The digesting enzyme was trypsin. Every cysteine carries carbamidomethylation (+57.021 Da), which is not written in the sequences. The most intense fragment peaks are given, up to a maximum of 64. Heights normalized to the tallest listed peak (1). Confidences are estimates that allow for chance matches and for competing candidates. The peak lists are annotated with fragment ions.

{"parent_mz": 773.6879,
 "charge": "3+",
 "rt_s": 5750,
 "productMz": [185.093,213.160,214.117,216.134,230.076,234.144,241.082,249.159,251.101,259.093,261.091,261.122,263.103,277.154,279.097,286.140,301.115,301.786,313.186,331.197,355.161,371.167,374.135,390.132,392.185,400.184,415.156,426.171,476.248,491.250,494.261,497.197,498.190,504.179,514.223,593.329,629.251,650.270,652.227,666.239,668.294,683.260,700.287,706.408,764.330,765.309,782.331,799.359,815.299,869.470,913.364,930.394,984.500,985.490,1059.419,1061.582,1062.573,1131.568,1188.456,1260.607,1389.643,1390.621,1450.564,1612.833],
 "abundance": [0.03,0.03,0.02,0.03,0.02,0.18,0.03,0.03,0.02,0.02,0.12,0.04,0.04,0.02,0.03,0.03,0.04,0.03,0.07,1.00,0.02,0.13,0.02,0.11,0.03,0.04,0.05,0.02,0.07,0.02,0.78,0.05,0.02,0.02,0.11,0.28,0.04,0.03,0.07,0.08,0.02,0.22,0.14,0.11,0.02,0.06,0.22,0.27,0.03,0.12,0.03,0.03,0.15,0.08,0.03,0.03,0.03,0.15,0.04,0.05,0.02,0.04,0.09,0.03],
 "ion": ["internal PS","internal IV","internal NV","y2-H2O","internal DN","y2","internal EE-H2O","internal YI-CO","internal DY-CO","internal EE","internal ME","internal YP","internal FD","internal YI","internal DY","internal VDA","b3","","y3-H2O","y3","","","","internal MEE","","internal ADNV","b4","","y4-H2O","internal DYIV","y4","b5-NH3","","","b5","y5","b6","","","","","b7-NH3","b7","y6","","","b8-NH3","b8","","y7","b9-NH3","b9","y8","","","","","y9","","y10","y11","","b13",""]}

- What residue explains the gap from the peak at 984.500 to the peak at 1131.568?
  Observed difference: 147.068. Matching residue: phenylalanine (F). Residue mass: 147.068.

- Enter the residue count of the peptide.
  Residue count: 20.

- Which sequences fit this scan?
  NADNVDAVMEEFDYIVYPSK - 0.99

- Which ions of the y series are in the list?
  y2, y3, y4, y5, y6, y7, y8, y9, y10 and y11.